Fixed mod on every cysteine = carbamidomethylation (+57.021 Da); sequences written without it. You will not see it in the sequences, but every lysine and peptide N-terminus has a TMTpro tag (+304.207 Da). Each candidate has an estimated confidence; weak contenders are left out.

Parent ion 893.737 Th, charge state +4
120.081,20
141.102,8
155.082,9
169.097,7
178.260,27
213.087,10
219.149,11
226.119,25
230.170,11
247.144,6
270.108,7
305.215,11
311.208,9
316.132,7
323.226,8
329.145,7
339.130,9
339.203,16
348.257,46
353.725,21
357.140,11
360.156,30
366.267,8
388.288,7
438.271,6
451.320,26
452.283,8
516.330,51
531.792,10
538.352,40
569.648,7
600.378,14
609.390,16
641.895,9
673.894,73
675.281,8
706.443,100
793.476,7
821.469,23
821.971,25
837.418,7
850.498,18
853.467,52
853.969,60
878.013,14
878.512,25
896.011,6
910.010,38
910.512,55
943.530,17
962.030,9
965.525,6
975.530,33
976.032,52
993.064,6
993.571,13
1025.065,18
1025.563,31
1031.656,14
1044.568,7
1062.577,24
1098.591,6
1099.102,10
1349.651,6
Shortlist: {"FFKPAM[Oxidation]PFDLMVFVTNPDGSPASK": 0.99}
Mods: oxidation on M6
Formula: C148[13C]21H258N30[15N]6O43S2
Monoisotopic mass: 3570.9077 Da
Share of listed intensity explained: 72%
Source protein: Complement C3 (C3, P01027)
Position in protein: 364-387
Precursor neutral mass: 3570.919 Da
Matched peaks:
120.081,20 (F immonium)
141.102,8 (internal PA-CO)
155.082,9 (n/a)
169.097,7 (internal PA)
178.260,27 (n/a)
213.087,10 (internal PD)
219.149,11 (internal VF-CO)
226.119,25 (n/a)
230.170,11 (n/a)
247.144,6 (internal VF)
270.108,7 (internal PDG)
305.215,11 (intact tag)
311.208,9 (n/a)
316.132,7 (internal PAM[Oxidation])
323.226,8 (n/a)
329.145,7 (n/a)
339.130,9 (n/a)
339.203,16 (n/a)
348.257,46 (n/a)
353.725,21 (y4^2)
357.140,11 (internal PDGS)
360.156,30 (internal PFD)
366.267,8 (n/a)
388.288,7 (n/a)
438.271,6 (n/a)
451.320,26 (y1)
452.283,8 (b1)
516.330,51 (b3^2)
531.792,10 (y8^2)
538.352,40 (y2)
569.648,7 (n/a)
600.378,14 (b5^2)
609.390,16 (y3)
641.895,9 (n/a)
673.894,73 (b6^2)
675.281,8 (internal PAM[Oxidation]PFD)
706.443,100 (y4)
793.476,7 (y5)
821.469,23 (n/a)
821.971,25 (n/a)
837.418,7 (n/a)
850.498,18 (y6)
853.467,52 (b9^2)
853.969,60 (b9^2 13C)
878.013,14 (n/a)
878.512,25 (n/a)
896.011,6 (n/a)
910.010,38 (b10^2)
910.512,55 (b10^2 13C)
943.530,17 (n/a)
962.030,9 (n/a)
965.525,6 (y7)
975.530,33 (b11^2)
976.032,52 (b11^2 13C)
993.064,6 (n/a)
993.571,13 (n/a)
1025.065,18 (b12^2)
1025.563,31 (b12^2 13C)
1031.656,14 (b3)
1044.568,7 (y8-H2O)
1062.577,24 (y8)
1098.591,6 (b13^2)
1099.102,10 (b13^2 13C)
1349.651,6 (n/a)

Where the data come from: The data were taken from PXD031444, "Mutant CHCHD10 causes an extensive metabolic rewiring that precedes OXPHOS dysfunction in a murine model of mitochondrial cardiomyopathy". The specimen is from Mus musculus. The sample: material: heart. The peptides result from digestion with trypsin. Setup: Orbitrap Fusion Lumos, HCD.